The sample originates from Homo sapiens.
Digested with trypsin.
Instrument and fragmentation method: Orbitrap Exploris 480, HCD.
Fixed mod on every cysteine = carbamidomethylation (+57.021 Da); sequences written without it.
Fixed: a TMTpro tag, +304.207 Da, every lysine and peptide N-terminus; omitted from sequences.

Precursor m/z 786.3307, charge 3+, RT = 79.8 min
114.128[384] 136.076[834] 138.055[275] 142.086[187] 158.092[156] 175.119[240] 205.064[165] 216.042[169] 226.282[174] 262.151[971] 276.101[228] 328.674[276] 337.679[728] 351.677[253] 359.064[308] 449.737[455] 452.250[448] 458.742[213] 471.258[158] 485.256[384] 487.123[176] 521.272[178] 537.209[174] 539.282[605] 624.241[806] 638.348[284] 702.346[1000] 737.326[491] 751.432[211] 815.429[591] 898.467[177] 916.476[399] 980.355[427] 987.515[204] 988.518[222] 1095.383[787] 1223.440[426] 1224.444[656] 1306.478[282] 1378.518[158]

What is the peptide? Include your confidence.
1) M(+15.99)SYLTAM(+15.99)GADY(+79.97)LSCDSR, very strong, 99%

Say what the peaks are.
702.346 b3; 262.151 y2; 136.076 imm. Y; 624.241 y5; 1095.383 y8; 539.282 b2; 815.429 b4; 737.326 y6; 452.250 b1; 980.355 y7; 1223.440 y10; 916.476 b5; 359.064 DY(+79.97) internal; 638.348 b3-CH4SO; 1306.478 y11-CH4SO; 175.119 y1; 276.101 AM(+15.99)G internal; 988.518 b6 isotope; 751.432 b4-CH4SO; 987.515 b6; 521.272 b2-H2O; 898.467 b5-H2O; 487.123 GADY(+79.97) internal; 537.209 y4; 216.042 imm. Y(ph); 205.064 M(+15.99)G internal; 158.092 y1-NH3

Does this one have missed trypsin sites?
Missed cleavages: none.

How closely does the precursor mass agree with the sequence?
Calculated m/z: 786.3322; error: -1.9 ppm.

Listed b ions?
b1, b2, b3, b4, b5 and b6.